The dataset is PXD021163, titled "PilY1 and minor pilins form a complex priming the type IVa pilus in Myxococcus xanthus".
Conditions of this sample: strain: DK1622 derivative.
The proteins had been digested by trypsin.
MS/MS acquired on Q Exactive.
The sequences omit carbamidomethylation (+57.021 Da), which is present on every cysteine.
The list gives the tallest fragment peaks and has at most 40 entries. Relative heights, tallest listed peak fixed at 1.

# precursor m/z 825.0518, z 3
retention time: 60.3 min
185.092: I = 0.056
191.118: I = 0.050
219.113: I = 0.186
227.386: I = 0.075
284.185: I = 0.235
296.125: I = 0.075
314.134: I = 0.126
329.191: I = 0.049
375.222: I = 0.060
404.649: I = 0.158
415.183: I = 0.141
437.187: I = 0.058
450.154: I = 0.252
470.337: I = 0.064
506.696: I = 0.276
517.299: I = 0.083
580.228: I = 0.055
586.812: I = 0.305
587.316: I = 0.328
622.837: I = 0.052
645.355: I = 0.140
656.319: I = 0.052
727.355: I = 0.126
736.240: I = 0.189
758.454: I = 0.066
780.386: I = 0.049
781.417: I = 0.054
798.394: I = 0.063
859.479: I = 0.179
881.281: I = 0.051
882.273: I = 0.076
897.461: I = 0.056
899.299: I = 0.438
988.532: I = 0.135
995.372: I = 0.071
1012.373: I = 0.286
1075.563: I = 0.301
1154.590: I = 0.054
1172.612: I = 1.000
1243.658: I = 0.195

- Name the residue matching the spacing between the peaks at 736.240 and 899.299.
  Between the peaks lies a gap of 163.059, matching tyrosine (Y), for which the residue mass is 163.063.

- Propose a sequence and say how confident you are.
  CNDSVCYLFAAPSETIQAAVEK
Confidence in the match: 99%

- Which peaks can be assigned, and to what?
  y11 (1172.612) | b7 (899.299) | y11++ iso1 (587.316) | y11++ (586.812) | y10 (1075.563) | b8 (1012.373) | y12 (1243.658) | b6 (736.240) | int(FA) (219.113) | y8 (859.479) | int(PSET) (415.183) | y6 (645.355) | y9 (988.532) | int(PSE) (314.134) | y5 (517.299) | b7-NH3 (882.273) | int(PSE-H2O) (296.125) | b8-NH3 (995.372) | y7 (758.454) | y3 (375.222) | int(CYL) (437.187) | int(PS) (185.092) | y11-H2O (1154.590) | b7-H2O (881.281) | int(FA-CO) (191.118)

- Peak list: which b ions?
  b6, b7 and b8.